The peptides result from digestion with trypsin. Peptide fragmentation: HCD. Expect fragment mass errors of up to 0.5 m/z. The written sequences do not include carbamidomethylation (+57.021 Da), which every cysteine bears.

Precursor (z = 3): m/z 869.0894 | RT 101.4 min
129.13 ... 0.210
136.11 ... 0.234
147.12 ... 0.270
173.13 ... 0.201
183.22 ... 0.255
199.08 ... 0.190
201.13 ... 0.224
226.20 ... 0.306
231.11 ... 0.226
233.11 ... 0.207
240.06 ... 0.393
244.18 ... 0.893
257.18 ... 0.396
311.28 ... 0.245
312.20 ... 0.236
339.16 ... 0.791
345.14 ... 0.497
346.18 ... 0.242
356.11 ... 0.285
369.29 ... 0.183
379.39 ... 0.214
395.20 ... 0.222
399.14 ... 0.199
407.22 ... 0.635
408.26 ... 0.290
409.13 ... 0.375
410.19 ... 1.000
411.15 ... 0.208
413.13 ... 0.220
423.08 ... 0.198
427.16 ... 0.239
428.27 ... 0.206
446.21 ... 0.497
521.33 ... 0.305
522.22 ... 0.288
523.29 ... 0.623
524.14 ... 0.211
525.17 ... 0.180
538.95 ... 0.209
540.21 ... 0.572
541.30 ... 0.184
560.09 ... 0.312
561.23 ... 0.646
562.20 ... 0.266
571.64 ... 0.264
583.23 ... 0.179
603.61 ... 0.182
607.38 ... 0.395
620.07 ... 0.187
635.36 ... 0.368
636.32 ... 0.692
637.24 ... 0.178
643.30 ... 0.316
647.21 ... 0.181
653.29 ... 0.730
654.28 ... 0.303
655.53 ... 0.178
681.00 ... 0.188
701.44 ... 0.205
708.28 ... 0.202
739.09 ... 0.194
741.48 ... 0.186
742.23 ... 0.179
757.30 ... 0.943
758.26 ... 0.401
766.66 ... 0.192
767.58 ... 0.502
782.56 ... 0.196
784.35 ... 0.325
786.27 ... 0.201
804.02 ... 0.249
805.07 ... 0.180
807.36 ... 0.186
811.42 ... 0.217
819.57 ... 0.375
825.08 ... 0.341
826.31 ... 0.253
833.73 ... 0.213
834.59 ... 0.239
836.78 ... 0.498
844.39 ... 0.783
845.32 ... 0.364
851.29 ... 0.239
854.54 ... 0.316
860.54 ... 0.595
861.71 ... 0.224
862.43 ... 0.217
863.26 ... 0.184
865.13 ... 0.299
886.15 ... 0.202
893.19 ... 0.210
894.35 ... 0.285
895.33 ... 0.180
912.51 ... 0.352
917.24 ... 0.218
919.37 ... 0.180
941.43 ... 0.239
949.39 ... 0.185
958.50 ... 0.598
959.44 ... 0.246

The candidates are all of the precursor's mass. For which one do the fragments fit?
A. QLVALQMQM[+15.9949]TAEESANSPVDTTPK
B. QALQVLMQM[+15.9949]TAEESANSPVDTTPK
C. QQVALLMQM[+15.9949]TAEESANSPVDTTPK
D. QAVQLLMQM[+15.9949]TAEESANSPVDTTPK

QQVALLMQM[+15.9949]TAEESANSPVDTTPK, option C.

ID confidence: almost certain
Fragment ions: 147.12 is y1, 244.18 is y2, 345.14 is y3, 446.21 is y4, 561.23 is y5, 757.30 is y7, 844.39 is y8, 958.50 is y9, 257.18 is b2, 356.11 is b3, 427.16 is b4, 540.21 is b5, 653.29 is b6, 784.35 is b7, 912.51 is b8, 681.00 is b12^2, 226.20 is y2-H2O, 941.43 is y9-NH3, 541.30 is b5 13C, 562.20 is y5 13C, 654.28 is b6 13C, 758.26 is y7 13C, 845.32 is y8 13C, 959.44 is y9 13C